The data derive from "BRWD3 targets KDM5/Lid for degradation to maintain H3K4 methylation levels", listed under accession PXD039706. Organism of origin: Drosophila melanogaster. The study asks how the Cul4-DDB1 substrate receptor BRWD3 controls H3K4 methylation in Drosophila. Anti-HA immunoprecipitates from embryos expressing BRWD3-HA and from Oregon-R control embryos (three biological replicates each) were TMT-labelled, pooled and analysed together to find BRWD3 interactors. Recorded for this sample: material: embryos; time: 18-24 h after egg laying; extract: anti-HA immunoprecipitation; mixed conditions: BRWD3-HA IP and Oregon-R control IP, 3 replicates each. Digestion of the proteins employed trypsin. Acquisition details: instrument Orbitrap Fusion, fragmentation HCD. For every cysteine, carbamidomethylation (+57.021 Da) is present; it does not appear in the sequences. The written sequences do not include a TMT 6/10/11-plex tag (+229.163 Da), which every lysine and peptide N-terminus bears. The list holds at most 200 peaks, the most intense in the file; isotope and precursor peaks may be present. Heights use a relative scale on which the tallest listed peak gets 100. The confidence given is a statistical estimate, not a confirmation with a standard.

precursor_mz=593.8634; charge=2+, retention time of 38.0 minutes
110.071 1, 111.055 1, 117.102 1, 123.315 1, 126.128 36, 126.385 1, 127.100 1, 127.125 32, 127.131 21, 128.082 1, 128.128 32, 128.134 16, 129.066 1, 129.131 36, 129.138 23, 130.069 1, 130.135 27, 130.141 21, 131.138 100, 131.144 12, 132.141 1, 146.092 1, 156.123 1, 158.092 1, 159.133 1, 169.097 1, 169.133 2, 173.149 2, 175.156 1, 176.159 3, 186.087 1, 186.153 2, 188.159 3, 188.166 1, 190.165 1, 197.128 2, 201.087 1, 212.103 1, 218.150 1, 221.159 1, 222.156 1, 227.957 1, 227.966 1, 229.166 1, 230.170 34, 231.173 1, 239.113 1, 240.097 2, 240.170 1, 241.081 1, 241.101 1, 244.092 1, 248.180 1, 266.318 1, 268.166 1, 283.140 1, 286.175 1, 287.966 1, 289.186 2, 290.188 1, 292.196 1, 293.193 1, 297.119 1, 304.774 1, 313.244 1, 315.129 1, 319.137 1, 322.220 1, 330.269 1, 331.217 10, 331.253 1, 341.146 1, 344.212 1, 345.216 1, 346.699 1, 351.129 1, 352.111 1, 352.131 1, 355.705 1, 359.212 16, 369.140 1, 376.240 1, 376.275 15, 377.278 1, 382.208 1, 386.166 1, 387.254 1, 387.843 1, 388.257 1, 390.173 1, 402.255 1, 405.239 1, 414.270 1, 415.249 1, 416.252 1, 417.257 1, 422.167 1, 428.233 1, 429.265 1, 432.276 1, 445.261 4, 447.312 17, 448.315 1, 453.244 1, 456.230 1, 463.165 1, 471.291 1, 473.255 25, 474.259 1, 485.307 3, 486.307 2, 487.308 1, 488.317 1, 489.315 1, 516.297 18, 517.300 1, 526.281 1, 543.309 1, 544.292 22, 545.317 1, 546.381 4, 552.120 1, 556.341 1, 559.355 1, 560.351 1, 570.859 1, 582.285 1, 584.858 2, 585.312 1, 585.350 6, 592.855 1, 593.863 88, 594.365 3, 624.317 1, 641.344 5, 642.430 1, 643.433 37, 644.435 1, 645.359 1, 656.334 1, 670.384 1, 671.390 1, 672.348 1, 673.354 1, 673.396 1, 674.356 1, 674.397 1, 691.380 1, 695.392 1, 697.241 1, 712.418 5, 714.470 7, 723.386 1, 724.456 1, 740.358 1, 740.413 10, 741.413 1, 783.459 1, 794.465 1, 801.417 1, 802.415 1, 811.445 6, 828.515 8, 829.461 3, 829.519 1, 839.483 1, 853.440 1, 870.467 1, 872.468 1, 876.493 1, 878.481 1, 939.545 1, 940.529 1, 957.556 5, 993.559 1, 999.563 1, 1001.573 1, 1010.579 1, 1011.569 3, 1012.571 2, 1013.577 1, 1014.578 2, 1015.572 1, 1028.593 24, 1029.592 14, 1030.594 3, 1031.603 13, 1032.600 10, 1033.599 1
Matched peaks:
y1+ 376.275
y2+ 447.312
y3+ 546.381
y4+ 643.433
y4++ 322.220
y5+ 714.470
y6+ 828.515
b1+ 359.212
b2+ 473.255
b3+ 544.292
b4+ 641.344
b5+ 740.413
b6+ 811.445
b2-NH3+ 456.230
b3-H2O+ 526.281
b4-NH3+ 624.317
b5-NH3+ 723.386
a1+ 331.217
a2+ 445.261
a3+ 516.297
a5+ 712.418
a6+ 783.459
prec-H2O++ 584.858
prec-NH3++ 585.350
prec++ 593.863
NA-CO internal 158.092
AP internal 169.097
PV-CO internal 169.133
NA internal 186.087
PV internal 197.128
APV internal 268.166
NAP internal 283.140
NAPV internal 382.208
tag ion 230.170
reporter 126.128
reporter 127.125
reporter 127.131
reporter 128.128
reporter 128.134
reporter 129.131
reporter 129.138
reporter 130.135
reporter 130.141
reporter 131.138
reporter 131.144
reporter isotope 132.141
tag ion isotope 231.173
y1+ isotope 377.278
y2+ isotope 448.315
b2+ isotope 474.259
a3+ isotope 517.300
prec++ isotope 594.365
y4+ isotope 644.435
b5+ isotope 741.413
y6+ isotope 829.519
Peptide candidates:
* ENAPVAK (99%)
Molecular formula: C47[13C]8H93N11[15N]2O15
Calculated mass: 1185.7123 Da
Precursor error: -0.1 ppm
Intensity explained: 82%
Bonds covered: 6 of 6
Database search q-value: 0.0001
Taxon: Drosophila melanogaster